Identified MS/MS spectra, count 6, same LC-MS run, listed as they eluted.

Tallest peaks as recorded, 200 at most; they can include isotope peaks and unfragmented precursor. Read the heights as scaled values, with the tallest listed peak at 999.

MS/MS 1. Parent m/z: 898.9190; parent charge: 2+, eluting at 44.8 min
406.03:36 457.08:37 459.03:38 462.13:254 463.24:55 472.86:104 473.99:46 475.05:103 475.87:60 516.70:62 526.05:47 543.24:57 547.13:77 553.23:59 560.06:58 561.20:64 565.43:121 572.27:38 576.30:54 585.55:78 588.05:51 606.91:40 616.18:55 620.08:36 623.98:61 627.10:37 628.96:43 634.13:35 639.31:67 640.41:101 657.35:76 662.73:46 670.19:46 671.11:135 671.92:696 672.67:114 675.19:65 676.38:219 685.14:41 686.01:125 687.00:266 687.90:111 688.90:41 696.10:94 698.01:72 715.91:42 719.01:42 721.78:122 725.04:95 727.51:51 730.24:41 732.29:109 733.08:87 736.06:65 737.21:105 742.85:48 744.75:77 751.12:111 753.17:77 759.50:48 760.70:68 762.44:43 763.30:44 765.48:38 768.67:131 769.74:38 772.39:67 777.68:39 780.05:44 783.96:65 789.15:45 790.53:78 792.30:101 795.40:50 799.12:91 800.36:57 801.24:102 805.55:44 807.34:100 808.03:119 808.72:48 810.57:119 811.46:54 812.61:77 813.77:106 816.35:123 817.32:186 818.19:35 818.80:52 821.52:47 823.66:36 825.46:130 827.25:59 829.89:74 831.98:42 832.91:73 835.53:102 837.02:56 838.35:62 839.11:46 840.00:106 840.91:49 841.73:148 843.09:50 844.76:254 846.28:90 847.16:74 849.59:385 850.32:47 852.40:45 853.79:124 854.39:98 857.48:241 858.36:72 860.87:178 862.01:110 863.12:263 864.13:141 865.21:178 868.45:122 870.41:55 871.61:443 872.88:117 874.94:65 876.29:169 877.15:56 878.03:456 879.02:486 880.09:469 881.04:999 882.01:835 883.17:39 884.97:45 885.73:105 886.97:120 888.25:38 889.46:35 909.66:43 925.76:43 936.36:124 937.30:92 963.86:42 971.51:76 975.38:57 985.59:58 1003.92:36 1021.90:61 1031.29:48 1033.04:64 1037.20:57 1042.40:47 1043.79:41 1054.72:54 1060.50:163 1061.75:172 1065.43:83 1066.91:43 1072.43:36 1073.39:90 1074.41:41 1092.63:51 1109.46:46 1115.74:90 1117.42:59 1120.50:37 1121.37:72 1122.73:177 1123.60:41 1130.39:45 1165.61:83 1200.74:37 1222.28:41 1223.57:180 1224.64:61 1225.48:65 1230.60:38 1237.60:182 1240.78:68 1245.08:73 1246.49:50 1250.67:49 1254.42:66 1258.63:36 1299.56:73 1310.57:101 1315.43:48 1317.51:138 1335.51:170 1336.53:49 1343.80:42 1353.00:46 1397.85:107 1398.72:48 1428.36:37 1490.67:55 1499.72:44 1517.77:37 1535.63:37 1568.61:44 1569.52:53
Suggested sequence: EAQASSTGEMETISISR, probability 90%
Precursor mass error: -1.3 ppm; Explained intensity: 10%; Residues whose order the peaks leave open: E1-A2, Q3-S5, T12-I13, S14-I15, S16-R17
Annotated peaks:
y4+	462.13
y4+ M+1	463.24
b7+	675.19
y6+	676.38
b8+	732.29
y15++	799.12
y7+	805.55
y8+	936.36
y8+ M+1	937.30
b10-NH3+	975.38
y9+	1065.43
b11+	1121.37
y11+	1223.57
y11+ M+1	1224.64
y12+	1310.57
b13-H2O+	1317.51
b13+	1335.51
b13+ M+1	1336.53
b15+	1535.63

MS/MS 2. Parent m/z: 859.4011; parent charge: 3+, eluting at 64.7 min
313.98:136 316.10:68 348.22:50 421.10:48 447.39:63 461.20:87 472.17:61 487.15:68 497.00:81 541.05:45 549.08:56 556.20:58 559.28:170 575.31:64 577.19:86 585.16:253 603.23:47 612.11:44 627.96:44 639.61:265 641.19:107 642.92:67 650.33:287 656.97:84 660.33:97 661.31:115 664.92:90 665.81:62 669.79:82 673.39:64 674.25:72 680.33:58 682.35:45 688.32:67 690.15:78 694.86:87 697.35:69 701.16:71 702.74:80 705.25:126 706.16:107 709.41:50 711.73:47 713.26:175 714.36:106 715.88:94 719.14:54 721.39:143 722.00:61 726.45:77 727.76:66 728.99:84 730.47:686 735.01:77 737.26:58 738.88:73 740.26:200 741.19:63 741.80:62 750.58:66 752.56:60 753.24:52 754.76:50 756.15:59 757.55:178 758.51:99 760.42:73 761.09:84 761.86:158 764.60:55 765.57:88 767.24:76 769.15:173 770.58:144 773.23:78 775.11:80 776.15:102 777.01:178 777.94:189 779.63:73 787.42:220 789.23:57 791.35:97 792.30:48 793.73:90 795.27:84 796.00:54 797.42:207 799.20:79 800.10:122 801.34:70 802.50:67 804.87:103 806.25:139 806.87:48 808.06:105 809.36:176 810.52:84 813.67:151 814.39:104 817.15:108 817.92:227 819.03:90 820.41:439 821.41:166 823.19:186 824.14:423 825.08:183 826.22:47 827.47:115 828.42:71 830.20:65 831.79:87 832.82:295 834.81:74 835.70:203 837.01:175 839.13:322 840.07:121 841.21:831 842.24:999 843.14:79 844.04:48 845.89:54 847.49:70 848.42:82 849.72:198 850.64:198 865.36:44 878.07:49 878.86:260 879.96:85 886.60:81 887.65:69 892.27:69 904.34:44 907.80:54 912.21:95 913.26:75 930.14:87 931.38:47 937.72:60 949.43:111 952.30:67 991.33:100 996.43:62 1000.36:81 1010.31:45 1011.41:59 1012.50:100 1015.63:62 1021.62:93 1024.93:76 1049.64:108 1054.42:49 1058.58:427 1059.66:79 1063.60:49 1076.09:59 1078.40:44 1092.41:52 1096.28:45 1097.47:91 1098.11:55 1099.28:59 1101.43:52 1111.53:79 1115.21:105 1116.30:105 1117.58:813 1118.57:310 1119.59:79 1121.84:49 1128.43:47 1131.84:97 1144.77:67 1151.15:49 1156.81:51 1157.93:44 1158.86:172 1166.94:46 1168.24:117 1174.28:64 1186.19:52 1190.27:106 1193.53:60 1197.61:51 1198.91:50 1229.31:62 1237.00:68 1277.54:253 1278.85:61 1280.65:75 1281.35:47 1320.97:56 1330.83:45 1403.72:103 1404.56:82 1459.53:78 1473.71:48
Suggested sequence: GHQENAEFALAMC(cam)PAEPYVLSGGK, probability 90%
Precursor mass error: -0.8 ppm; Explained intensity: 21%; Residues whose order the peaks leave open: G1-L10, A11-M12, P14-A15, P17-V19, S21-K24
Annotated peaks:
y4+	348.22
y5+	461.20
y12++	639.61
b12++	650.33
b13++	730.47
y14++	740.26
b15++	814.39
y8+	820.41
y8+ M+1	821.41
b16++	878.86
y9+	949.43
b19++	1058.58
b10+	1097.47
b20++	1115.21
y11+	1117.58
y11+ M+1	1118.57
y12+	1277.54
b13+	1459.53

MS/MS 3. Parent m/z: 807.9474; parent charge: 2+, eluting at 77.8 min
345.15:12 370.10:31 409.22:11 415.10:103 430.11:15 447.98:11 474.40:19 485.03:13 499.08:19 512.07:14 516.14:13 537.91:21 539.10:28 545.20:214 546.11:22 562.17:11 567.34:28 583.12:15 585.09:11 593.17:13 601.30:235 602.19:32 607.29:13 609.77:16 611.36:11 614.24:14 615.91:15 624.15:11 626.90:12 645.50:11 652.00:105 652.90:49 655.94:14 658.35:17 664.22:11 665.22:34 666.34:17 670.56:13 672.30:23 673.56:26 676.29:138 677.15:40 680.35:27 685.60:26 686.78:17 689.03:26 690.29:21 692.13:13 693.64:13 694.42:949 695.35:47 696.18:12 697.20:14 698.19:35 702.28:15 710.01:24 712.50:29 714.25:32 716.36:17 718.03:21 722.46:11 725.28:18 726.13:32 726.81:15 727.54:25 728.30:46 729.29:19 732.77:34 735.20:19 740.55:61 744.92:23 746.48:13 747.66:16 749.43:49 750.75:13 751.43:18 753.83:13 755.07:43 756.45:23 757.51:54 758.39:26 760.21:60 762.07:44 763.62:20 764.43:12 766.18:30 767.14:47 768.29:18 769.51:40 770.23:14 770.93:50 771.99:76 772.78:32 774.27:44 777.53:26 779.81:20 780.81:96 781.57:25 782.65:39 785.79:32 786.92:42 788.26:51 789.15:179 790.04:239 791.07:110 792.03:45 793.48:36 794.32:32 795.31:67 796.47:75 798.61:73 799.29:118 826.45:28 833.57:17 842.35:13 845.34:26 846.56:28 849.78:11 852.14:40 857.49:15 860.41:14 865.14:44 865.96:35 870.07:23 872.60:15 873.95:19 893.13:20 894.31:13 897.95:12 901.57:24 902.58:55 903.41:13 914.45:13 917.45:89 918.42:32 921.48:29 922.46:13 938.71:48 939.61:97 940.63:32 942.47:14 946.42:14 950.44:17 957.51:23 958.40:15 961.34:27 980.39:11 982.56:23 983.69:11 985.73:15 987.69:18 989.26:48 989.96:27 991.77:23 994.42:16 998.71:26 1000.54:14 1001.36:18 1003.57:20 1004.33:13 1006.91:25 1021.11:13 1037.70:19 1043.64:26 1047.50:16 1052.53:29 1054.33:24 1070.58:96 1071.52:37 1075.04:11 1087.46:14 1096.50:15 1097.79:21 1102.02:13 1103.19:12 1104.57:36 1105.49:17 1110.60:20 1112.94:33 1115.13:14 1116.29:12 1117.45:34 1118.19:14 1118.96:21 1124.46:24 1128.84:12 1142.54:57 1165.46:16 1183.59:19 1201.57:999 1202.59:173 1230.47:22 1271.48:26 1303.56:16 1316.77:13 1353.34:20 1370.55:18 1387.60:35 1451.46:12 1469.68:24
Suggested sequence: LTGILSLGALMPGESR, probability 99%
Precursor mass error: -0.5 ppm; Explained intensity: 12%; Residues whose order the peaks leave open: L1-L5, S6-L7, G8-A9, P12-R16
Annotated peaks:
y5+	545.20
y5+ M+1	546.11
b6-H2O+	567.34
y6+	676.29
y6+ M+1	677.15
b7-H2O+	680.35
b9+	826.45
y9+	917.45
y9+ M+1	918.42
b10-H2O+	921.48
b10-H2O+ M+1	922.46
b10+	939.61
b10+ M+1	940.63
b11-H2O+	1052.53
b11+	1070.58
b11+ M+1	1071.52
y11+	1117.45

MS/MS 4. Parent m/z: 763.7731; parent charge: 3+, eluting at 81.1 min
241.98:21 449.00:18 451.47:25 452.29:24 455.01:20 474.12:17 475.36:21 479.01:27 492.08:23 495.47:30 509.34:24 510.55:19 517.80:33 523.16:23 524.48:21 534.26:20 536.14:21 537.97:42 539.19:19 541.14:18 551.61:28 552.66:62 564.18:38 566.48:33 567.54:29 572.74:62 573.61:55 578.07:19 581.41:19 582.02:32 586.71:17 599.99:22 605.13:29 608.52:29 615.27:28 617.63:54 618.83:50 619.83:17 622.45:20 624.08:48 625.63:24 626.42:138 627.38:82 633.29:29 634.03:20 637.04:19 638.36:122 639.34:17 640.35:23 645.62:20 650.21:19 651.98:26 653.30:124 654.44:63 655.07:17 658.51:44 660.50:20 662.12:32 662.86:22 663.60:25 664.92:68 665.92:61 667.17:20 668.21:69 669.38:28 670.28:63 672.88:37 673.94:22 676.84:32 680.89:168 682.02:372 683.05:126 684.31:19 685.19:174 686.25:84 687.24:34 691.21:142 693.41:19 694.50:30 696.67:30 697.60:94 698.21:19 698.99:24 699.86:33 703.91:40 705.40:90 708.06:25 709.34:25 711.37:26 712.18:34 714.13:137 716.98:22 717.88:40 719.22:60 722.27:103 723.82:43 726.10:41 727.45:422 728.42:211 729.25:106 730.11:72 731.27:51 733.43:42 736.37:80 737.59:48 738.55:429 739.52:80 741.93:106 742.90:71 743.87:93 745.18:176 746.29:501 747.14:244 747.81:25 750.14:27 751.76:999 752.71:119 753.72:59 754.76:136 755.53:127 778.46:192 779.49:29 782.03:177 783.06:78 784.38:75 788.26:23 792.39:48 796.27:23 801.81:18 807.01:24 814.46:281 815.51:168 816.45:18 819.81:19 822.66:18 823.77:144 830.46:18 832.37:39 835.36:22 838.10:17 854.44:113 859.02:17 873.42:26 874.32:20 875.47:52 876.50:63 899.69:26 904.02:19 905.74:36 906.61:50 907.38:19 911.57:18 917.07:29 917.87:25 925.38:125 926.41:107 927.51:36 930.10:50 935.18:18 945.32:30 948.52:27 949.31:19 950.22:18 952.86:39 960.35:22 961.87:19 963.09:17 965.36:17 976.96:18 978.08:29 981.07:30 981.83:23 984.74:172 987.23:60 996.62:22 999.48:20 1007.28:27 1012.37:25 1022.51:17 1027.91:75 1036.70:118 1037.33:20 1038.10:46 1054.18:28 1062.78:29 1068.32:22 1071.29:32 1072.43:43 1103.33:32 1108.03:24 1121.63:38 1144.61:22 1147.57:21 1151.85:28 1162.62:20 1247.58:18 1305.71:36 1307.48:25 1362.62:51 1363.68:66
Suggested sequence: LSPQLDEAAPVLAGLSTPIVVAK, probability 90%
Precursor mass error: -0.7 ppm; Explained intensity: 24%; Residues whose order the peaks leave open: L1-A8, P10-V11, L12-A13, P18-V21, A22-K23
Annotated peaks:
y6+	626.42
b13++	653.30
b14++	682.02
y7+	727.45
y7+ M+1	728.42
b15++	738.55
y16-H2O++	745.18
b16++	782.03
y8+	814.46
y8+ M+1	815.51
b8+	854.44
b9+	925.38
b21++	1036.70
b11+	1121.63
b13+	1305.71
b14+	1362.62

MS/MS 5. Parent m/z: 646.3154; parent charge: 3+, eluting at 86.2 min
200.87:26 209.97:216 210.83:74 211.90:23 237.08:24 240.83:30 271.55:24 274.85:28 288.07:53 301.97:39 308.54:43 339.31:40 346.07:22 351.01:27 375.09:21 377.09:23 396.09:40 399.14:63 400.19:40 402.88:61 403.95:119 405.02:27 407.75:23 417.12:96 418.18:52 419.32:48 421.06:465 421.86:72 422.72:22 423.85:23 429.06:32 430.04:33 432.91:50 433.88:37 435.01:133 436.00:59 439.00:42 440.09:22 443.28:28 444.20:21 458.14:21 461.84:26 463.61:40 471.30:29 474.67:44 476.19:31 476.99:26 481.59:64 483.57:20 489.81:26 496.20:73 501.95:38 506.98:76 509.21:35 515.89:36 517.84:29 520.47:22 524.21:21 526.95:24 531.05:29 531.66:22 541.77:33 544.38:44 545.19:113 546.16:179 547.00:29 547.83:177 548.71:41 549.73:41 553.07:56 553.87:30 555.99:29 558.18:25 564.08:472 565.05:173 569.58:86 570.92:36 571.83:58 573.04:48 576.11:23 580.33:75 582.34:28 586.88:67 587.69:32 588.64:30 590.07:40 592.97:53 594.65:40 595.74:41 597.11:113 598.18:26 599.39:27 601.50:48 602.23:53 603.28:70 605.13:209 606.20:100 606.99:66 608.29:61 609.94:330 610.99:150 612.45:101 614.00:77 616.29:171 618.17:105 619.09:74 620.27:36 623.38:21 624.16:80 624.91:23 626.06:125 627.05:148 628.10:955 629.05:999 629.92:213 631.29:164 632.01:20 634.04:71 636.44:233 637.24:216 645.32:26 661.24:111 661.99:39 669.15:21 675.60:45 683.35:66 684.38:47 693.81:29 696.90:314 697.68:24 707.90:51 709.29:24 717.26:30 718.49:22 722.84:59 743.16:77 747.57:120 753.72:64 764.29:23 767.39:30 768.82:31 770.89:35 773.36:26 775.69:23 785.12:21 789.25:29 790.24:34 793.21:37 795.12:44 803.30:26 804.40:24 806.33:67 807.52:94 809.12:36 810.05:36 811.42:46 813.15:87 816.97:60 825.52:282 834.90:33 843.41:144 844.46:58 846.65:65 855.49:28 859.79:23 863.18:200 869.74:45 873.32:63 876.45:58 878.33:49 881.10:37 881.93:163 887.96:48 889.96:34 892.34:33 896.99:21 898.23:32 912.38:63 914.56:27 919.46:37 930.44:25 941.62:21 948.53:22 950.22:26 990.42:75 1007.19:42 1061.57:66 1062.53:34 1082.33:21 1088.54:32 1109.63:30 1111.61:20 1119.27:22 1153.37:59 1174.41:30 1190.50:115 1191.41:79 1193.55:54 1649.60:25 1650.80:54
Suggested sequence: VLDGDETIFAEMAQELR, probability 99%
Precursor mass error: -0.2 ppm; Explained intensity: 25%; Residues whose order the peaks leave open: V1-L2, D3-E6, T7-I8
Annotated peaks:
y3+	417.12
y4+	545.19
y9++	547.83
y5+	616.29
b6+	629.05
b6+ M+1	629.92
b12++	661.24
b13++	696.90
y6+	747.57
b15++	825.52
b8+	843.41
b8+ M+1	844.46
y15++	863.18
y7+	876.45
b16++	881.93
b9+	990.42
b10+	1061.57
b10+ M+1	1062.53
b11+	1190.50
b11+ M+1	1191.41

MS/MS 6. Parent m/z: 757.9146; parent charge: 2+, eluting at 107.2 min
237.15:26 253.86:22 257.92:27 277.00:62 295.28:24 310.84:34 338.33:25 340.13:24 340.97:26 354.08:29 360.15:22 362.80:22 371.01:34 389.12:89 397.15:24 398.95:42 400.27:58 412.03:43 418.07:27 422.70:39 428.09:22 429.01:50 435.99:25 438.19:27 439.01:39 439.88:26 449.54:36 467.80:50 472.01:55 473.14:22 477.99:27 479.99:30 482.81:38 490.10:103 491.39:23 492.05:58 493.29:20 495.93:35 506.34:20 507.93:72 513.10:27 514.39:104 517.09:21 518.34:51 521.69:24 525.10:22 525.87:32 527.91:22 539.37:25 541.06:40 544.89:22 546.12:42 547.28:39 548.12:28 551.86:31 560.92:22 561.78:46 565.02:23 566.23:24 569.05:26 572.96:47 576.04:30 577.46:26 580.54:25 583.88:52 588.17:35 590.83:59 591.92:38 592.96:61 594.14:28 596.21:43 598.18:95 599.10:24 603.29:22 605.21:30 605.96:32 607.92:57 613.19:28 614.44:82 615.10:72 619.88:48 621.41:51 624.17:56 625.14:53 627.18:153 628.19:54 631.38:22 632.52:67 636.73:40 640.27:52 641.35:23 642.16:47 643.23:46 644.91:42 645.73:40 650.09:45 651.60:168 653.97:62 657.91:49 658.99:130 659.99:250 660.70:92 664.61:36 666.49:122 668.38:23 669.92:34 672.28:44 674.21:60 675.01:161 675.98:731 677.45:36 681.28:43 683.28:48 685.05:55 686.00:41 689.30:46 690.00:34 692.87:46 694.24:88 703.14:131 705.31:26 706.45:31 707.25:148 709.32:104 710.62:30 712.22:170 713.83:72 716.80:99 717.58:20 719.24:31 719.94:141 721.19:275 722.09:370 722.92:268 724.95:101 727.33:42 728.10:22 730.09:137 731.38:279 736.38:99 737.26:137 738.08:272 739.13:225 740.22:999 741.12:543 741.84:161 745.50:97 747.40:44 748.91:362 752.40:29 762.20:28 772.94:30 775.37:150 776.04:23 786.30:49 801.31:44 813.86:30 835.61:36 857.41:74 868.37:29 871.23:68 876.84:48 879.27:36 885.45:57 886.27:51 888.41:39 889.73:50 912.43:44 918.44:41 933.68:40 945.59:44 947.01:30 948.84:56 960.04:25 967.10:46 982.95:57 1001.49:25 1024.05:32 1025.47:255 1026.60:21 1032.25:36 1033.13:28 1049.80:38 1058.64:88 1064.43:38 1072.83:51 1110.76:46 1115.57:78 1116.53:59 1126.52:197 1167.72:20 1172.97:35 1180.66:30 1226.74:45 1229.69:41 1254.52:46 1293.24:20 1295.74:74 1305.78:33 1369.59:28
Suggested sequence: (ac)-MILGGLIDGLTGANK, probability 99%
Precursor mass error: -1.8 ppm; Explained intensity: 24%; Residues whose order the peaks leave open: M1-L3, D8-G9, G12-A13, N14-K15
Annotated peaks:
y4+	389.12
y5+	490.10
b5+	514.39
y6+	603.29
b6+	627.18
b6+ M+1	628.19
b7+	740.22
b7+ M+1	741.12
p-H2O++	748.91
y8+	775.37
y9+	888.41
b9+	912.43
y10+	1001.49
b10+	1025.47
b10+ M+1	1026.60
y11+	1058.64
y12+	1115.57
y12+ M+1	1116.53
b11+	1126.52
b13+	1254.52

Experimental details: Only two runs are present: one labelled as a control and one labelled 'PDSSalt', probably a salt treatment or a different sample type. Proteins were digested with trypsin. Fragmented by CID. Fragments were measured at unit resolution, so match them within 0.5 m/z.